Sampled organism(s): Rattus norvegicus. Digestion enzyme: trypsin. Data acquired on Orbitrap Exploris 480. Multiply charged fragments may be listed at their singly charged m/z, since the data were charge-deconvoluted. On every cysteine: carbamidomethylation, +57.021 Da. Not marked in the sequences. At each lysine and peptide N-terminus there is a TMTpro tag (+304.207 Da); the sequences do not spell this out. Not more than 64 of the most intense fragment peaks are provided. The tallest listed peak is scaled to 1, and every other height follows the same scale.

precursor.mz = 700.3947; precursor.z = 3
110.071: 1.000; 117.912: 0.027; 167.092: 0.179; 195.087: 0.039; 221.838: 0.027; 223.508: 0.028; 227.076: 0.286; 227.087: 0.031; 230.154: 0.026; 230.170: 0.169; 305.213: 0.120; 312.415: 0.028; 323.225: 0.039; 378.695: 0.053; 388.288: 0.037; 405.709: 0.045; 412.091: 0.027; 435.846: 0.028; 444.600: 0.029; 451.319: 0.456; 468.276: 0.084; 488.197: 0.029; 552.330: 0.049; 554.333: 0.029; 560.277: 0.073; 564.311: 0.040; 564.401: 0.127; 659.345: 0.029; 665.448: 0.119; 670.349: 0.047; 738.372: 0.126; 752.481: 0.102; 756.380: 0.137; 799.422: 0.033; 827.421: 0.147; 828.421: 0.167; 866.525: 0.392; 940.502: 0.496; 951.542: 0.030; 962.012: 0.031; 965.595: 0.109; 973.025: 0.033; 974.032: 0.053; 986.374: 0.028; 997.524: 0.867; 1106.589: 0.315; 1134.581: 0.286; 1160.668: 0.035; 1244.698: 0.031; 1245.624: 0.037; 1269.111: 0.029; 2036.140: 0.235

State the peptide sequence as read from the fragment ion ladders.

Precursor (3+) at m/z 700.3947: neutral mass 2098.162 Da.

The y series goes from the C-terminus, and its starting value is water plus a proton (19.018):
y1 451.319: +432.301 = K(+304.21)
y2 564.401: +113.082 = L/I
y3 665.448: +101.047 = T
y4 752.481: +87.033 = S
y5 866.525: +114.044 = N
y6 965.595: +99.070 = V
Interval from the last y ion to the full peptide (MH+): 1133.57 = an unread stretch

b ions, from the N-terminus, starting at a proton (1.007):
b1 468.276: +467.269 = Y with the terminal +304.21
b 756.380: +288.104 = possibly C(+57.02) + Q
b 827.421: +71.041 = A
b 940.502: +113.081 = L/I
b 997.524: +57.022 = G
b 1134.581: +137.057 = H

Result: Y[288.104]ALGHVNSTLK, incomplete where a mass is shown. L stands for leucine or isoleucine, which have the same mass.

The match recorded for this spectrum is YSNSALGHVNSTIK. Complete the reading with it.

288.104 = SNS (calculated 288.107)
The whole peptide comes to 2098.167 Da, against 2098.162 measured.

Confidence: 99%
What each peak is: 110.071 -> imm H; 167.092 -> internal-GH-28; 195.087 -> internal-GH; 305.213 -> cleaved tag; 451.319 -> y1; 468.276 -> b1; 564.401 -> y2; 665.448 -> y3; 738.372 -> b4-18; 752.481 -> y4; 756.380 -> b4; 799.422 -> a5; 827.421 -> b5; 866.525 -> y5; 940.502 -> b6; 965.595 -> y6; 997.524 -> b7; 1106.589 -> a8; 1134.581 -> b8